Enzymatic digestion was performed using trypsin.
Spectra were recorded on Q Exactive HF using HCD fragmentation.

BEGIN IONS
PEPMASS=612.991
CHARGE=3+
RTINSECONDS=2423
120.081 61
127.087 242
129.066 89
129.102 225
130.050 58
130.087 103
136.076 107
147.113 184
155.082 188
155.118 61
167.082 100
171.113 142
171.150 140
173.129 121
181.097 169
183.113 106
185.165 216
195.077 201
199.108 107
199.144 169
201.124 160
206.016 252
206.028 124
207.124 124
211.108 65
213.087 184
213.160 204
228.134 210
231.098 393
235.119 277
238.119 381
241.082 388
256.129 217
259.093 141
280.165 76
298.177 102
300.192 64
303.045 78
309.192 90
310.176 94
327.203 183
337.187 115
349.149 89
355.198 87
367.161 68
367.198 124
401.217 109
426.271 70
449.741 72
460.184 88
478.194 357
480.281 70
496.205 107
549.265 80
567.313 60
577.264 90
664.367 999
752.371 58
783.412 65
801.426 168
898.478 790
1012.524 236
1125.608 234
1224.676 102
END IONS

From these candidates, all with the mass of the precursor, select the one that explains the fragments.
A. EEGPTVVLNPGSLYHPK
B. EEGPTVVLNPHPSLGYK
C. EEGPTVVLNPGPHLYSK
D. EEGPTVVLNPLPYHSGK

B, EEGPTVVLNPHPSLGYK. The number of matched b and y ions is 9 for A, 14 for B, 10 for C and 9 for D.

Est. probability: 0.99
Peak assignments: 127.087 is internal-GP-CO | 129.102 is y1-H2O | 130.087 is y1-NH3 | 136.076 is Y immonium | 147.113 is y1 | 155.082 is internal-GP | 171.113 is internal-LG | 171.150 is internal-VV-CO | 173.129 is internal-TV-CO | 181.097 is internal-PT-H2O | 183.113 is internal-TV-H2O | 185.165 is internal-VL-CO | 199.108 is internal-PT | 199.144 is internal-VV | 201.124 is internal-TV | 207.124 is internal-PH-CO | 213.160 is internal-VL | 228.134 is internal-LN | 231.098 is a2 | 235.119 is internal-PH | 238.119 is internal-GPT-H2O | 241.082 is b2-H2O | 256.129 is internal-GPT | 259.093 is b2 | 280.165 is internal-PTV-H2O | 298.177 is internal-PTV | 300.192 is internal-TVV | 310.176 is y2 | 327.203 is internal-VLN | 355.198 is internal-GPTV | 367.198 is y3 | 401.217 is y7++ | 426.271 is internal-VVLN | 449.741 is y8++ | 480.281 is y4 | 496.205 is b5-H2O | 567.313 is y5 | 664.367 is y6 | 783.412 is y7-H2O | 801.426 is y7 | 898.478 is y8 | 1012.524 is y9 | 1125.608 is y10 | 1224.676 is y11